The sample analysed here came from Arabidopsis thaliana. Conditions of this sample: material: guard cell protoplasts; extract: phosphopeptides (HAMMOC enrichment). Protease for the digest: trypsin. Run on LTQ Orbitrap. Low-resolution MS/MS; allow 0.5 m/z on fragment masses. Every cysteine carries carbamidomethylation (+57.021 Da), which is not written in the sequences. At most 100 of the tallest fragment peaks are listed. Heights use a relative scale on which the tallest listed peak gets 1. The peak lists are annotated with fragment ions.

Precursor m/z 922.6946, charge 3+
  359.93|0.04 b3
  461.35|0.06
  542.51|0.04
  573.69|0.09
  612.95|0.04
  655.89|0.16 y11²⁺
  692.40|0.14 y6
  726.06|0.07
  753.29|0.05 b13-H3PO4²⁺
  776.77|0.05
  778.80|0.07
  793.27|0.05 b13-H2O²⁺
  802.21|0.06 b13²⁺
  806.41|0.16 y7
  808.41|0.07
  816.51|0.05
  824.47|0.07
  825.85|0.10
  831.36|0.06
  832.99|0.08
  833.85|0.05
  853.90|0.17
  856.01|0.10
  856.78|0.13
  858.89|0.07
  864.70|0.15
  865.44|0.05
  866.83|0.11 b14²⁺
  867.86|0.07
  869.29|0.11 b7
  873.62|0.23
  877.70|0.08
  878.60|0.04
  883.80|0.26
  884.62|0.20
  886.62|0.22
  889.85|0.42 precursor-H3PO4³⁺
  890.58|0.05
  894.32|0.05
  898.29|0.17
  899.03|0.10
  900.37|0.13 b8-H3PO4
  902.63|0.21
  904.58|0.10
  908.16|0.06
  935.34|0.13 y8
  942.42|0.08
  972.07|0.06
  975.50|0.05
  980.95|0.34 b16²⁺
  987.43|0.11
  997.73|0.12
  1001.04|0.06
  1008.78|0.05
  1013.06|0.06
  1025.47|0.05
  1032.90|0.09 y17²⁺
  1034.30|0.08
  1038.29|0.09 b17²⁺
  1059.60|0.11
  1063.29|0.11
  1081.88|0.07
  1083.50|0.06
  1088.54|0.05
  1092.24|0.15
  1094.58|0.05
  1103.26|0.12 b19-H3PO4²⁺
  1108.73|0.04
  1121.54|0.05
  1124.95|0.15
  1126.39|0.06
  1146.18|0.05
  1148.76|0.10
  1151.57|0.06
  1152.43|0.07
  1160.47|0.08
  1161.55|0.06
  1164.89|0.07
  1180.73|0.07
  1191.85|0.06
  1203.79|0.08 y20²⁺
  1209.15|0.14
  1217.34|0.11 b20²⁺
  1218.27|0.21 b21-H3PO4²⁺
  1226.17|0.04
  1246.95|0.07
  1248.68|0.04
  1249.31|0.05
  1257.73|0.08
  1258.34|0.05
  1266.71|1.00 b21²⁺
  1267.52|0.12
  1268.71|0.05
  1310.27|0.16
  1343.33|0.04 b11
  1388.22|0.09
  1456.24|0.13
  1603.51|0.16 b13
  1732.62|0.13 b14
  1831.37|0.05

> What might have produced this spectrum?
ETENVES[Phospho]EDDDIM[Oxidation]EVENPMMVSK
Chance of being right: 90%
Alternative assignments: ET[Phospho]ENVESEDDDIM[Oxidation]EVENPMMVSK 10%

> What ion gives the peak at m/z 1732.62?
The ion observed at m/z 1732.62 is b14. It represents the first 14 residues (ETENVESEDDDIME), charge 1+.

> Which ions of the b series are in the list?
b3, b7, b11, b13, b14, b16, b17, b20 and b21.